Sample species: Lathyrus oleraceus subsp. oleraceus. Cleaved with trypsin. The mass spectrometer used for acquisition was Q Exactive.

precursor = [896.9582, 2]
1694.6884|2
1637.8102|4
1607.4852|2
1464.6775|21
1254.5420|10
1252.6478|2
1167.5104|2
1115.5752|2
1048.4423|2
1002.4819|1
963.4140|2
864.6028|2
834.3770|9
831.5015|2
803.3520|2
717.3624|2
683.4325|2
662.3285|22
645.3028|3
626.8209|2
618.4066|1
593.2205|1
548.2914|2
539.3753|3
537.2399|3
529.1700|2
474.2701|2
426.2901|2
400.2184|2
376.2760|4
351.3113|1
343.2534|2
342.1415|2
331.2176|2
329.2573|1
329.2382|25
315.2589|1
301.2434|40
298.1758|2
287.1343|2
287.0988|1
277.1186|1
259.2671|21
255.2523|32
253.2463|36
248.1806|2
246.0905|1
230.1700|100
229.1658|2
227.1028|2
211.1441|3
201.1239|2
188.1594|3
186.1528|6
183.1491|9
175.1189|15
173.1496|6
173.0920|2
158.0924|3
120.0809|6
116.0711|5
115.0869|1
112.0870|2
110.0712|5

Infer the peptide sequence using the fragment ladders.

Precursor m/z 896.9582 at 2+ works out to 1791.902 Da neutral mass.

y series read C-terminus first; origin at water plus a proton (19.018):
y1 175.1189: +156.1011 = R
y? 548.2914: +373.1725 = an unresolved gap
y? 662.3285: +114.0371 = N
y? 834.3770: +172.0485 = possibly D + G
y? 963.4140: +129.0370 = E
y? 1167.5104: +204.0964 = possibly F + G
y? 1254.5420: +87.0316 = S
y? 1464.6775: +210.1355 = possibly L/I + P
Gap from the last y ion to MH+: 328.23 = V with the terminal +229.16

b ladder as read from the N-terminus, with a proton (1.007) as the base:
b1 329.2382: +328.2309 = V with the terminal +229.16
b2 426.2901: +97.0519 = P
b3 539.3753: +113.0852 = L/I
b5 683.4325: +144.0572 = possibly G + S

From b 683.4325, y 1167.5104 and the neutral mass: 57.03 = G
From b 683.4325, y 963.4140 and the neutral mass: 147.07 = F

So far the sequence reads [TMT6plex]-VPLSGFE[172.0485 Da]N[373.1725 Da]R, with masses in place of the unread parts. Read L as L or I.

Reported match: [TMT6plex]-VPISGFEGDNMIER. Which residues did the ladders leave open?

Gap 172.0485 -> GD (172.048)
Gap 373.1725 -> MIE (373.167)
Peptide mass: 1791.903 Da (calculated).

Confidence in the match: firm
What each peak is:
112.0870,Imm-R-17
120.0809,Imm-F
158.0924,y1-17
175.1189,y1
230.1700,cleaved tag
287.0988,int. GDN
287.1343,y2-17
298.1758,int. PIS
301.2434,a1
329.2382,b1
400.2184,y3-17
426.2901,b2
539.3753,b3
548.2914,y4
645.3028,y5-17
662.3285,y5
683.4325,b5
834.3770,y7
963.4140,y8
1167.5104,y10
1254.5420,y11
1464.6775,y13